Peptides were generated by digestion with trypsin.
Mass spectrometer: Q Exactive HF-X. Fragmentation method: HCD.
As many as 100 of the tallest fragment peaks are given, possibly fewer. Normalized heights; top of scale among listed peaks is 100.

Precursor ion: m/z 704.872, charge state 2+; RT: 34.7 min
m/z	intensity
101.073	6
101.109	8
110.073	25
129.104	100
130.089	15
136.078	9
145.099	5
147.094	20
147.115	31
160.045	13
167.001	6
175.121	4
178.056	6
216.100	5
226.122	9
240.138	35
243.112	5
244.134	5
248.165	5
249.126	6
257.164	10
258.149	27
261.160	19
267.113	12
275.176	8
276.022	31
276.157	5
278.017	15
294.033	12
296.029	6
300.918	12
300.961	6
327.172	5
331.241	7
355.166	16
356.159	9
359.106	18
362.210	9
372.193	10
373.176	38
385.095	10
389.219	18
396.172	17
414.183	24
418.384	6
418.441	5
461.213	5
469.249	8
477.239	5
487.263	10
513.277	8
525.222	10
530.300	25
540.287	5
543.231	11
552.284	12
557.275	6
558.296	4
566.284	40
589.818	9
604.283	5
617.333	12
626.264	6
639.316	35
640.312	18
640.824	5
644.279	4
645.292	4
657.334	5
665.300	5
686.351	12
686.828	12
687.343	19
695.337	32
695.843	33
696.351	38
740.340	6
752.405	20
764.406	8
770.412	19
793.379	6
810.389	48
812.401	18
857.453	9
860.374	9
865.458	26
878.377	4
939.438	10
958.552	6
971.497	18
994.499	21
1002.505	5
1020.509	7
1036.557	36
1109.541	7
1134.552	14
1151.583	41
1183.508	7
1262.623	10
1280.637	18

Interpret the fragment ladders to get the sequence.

The precursor ion at m/z 704.872 carries charge 2+, so its neutral mass is 1407.729 Da.

y series, C-terminal end first, starting from the mass of water plus a proton (19.018):
y1 147.115: +128.097 = K
y2 275.176: +128.061 = Q
y3 389.219: +114.043 = N
y4 552.284: +163.065 = Y
y5 639.316: +87.032 = S
y6 752.405: +113.089 = L/I
y? 1036.557: +284.152 = a gap (could be Q + R, in either order)
y? 1151.583: +115.026 = possibly D
y? 1280.637: +129.054 = E
Beyond the last y ion, up to the whole peptide (MH+): 128.10 = K

b ions: N-terminus first, starting mass one proton (1.007):
b2 258.149: +257.142 = a gap (could be E + K, or R + T, in either order)
b3 373.176: +115.027 = possibly D
b? 657.334: +284.158 = a gap (could be Q + R, in either order)
b? 770.412: +113.078 = L/I
b? 857.453: +87.041 = S
b? 1020.509: +163.056 = Y
b? 1134.552: +114.043 = N
b? 1262.623: +128.071 = Q
Spacing between the final b ion and MH+ minus water: 128.10 = K

Sequence with mass gaps: KE[115.027 Da][284.158 Da]LSYNQK. I and L are not distinguished.

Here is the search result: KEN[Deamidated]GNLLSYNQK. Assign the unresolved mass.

115.027 = N[Deamidated] (calculated 115.027)
284.158 = GNL (calculated 284.148)
Whole peptide: calculated 1407.699 Da, measured 1407.729.

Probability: 99%
Labelled peaks: 101.073 = immonium Q, 101.109 = a1, 129.104 = y1-18, 130.089 = y1-17, 136.078 = immonium Y, 147.115 = y1, 240.138 = b2-18, 257.164 = y2-18, 258.149 = b2, 275.176 = y2, 355.166 = b3-18, 372.193 = y3-17, 373.176 = b3, 389.219 = y3, 552.284 = y4, 639.316 = y5, 640.312 = b6-17, 640.824 = y11^2+, 657.334 = b6, 696.351 = precursor-17^2+, 752.405 = y6, 770.412 = b7, 857.453 = b8, 1002.505 = b9-18, 1020.509 = b9, 1036.557 = y9, 1134.552 = b10, 1151.583 = y10, 1262.623 = b11, 1280.637 = y11